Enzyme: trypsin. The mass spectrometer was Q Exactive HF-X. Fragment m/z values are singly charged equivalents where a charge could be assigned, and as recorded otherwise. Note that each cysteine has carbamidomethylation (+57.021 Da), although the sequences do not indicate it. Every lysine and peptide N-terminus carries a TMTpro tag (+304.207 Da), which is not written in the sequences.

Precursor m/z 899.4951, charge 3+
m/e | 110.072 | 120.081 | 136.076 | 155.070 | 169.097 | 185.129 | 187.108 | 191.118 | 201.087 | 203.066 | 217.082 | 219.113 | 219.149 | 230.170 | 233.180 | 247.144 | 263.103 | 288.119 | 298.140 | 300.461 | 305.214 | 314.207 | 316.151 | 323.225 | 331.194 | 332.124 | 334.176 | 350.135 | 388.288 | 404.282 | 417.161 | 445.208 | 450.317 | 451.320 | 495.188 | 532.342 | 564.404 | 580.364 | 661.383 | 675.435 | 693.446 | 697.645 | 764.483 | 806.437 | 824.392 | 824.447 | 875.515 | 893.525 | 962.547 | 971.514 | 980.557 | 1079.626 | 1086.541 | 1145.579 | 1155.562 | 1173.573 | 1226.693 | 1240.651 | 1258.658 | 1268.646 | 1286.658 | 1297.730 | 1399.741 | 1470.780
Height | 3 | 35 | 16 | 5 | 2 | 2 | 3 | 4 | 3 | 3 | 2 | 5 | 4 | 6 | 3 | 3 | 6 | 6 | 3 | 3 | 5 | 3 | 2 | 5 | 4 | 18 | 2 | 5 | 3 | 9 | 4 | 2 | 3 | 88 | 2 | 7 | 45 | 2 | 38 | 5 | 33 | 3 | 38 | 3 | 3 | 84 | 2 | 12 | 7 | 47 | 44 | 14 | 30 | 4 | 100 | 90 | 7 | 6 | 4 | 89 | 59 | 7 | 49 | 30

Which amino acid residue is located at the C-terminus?
K, lysine.

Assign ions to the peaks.
451.320 = y1, 564.404 = y2, 693.446 = y3, 764.483 = y4, 893.525 = y5, 980.557 = y6, 1079.626 = y7, 1226.693 = y8, 1297.730 = y9, 404.282 = b1, 532.342 = b2, 661.383 = b3, 824.447 = b4, 971.514 = b5, 1086.541 = b6, 1173.573 = b7, 1286.658 = b8, 1399.741 = b9, 1470.780 = b10, 675.435 = y3-H2O, 875.515 = y5-H2O, 962.547 = y6-H2O, 806.437 = b4-H2O, 1155.562 = b7-H2O, 1268.646 = b8-H2O, 1145.579 = a7, 1258.658 = a8, 169.097 = internal VS-H2O, 185.129 = internal IA, 187.108 = internal VS, 191.118 = internal AF-CO, 201.087 = internal EA, 203.066 = internal DS, 217.082 = internal SE, 219.113 = internal AF, 219.149 = internal FV-CO, 247.144 = internal FV, 263.103 = internal FD, 288.119 = internal SEA, 298.140 = internal DSL-H2O, 314.207 = internal SLI, 316.151 = internal DSL, 332.124 = internal FDS-H2O, 334.176 = internal FVS, 350.135 = internal FDS, 417.161 = internal SEAE, 120.081 = imm F, 136.076 = imm Y, 305.214 = whole tag

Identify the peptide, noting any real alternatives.
VQEYFDSLIAFVSEAEIK (confidence 0.99)

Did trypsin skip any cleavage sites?
Missed cleavages: none.